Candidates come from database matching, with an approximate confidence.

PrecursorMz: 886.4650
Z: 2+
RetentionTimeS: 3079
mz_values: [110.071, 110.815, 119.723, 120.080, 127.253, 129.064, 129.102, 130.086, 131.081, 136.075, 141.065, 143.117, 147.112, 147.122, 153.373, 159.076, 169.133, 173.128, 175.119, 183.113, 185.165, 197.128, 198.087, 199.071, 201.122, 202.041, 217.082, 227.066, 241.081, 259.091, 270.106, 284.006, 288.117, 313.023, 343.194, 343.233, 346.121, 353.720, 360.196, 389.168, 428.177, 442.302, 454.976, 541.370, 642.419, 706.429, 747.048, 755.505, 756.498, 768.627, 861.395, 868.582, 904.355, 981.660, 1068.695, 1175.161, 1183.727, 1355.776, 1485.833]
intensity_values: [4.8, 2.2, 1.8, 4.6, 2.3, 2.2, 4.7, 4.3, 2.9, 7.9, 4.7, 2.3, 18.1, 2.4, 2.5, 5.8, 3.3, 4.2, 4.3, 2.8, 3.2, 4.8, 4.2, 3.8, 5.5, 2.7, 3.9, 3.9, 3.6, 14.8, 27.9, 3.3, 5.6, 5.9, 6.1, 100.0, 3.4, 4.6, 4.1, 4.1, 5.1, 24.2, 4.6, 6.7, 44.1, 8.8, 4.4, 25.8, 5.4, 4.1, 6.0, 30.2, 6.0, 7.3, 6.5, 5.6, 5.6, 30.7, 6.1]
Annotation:
129.10  y1-H2O+
130.09  y1-NH3+
131.08  a2+
141.07  b2-H2O+
147.11  y1+
159.08  b2+
169.13  int VP-CO
173.13  int SL-CO
183.11  int SL-H2O
197.13  int VP
199.07  int SE-H2O
201.12  int SL
217.08  int SE
241.08  int EE-H2O
259.09  int EE
270.11  b3-H2O+
288.12  b3+
343.23  y3+
346.12  int SEE
442.30  y4+
541.37  y5+
642.42  y6+
755.51  y7+
868.58  y8+
904.36  b9+
981.66  y9+
1068.70  y10+
1183.73  y11+
1355.78  y13+
Proposed peptides: {"ASEEGDDSLLITVVPVK": "99%"}
Precursor mass error: -5.5 ppm; Matched intensity: 76%; Bonds covered: 13 of 16; Protein match: Nexilin (NEXN, Q0ZGT2)

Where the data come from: In terms of species, the sample is from Homo sapiens. The data were collected using HCD fragmentation.